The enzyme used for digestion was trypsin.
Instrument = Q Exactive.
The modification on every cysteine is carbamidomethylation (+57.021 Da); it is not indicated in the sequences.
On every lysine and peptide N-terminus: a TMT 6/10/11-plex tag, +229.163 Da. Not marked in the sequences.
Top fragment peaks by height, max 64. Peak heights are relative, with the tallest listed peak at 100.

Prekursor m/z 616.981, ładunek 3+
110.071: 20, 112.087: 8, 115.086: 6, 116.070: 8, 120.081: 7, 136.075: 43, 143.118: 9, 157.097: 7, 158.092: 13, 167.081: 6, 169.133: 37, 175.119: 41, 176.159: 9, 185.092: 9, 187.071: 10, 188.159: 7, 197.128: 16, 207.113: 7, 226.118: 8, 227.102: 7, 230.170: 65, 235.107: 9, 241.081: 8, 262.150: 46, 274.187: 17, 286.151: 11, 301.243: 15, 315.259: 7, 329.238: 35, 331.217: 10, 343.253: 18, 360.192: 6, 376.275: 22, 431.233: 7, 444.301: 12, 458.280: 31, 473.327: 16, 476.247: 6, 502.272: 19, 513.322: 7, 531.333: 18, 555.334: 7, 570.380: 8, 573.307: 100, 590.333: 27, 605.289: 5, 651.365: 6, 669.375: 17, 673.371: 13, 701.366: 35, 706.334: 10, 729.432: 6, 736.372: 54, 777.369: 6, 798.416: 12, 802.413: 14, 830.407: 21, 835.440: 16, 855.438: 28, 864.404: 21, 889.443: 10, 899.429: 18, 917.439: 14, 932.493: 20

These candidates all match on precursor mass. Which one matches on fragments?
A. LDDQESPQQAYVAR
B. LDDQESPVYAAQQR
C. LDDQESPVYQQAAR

B. The b and y ions that match come to 9 for A, 12 for B and 10 for C.

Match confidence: 99%
Matched peaks: immonium R-NH3 112.087 | immonium Y 136.075 | SP-CO internal 157.097 | y1-NH3 158.092 | SP-H2O internal 167.081 | PV-CO internal 169.133 | y1 175.119 | SP internal 185.092 | PV internal 197.128 | YA-CO internal 207.113 | whole tag 230.170 | YA internal 235.107 | y2-NH3 286.151 | a1 315.259 | b1 343.253 | PVY internal 360.192 | y3 431.233 | b2 458.280 | y4 502.272 | b3 573.307 | a4 673.371 | b4 701.366 | y6 736.372 | a5 802.413 | b5 830.407 | y7 835.440 | a6 889.443 | b6-H2O 899.429 | b6 917.439 | y8 932.493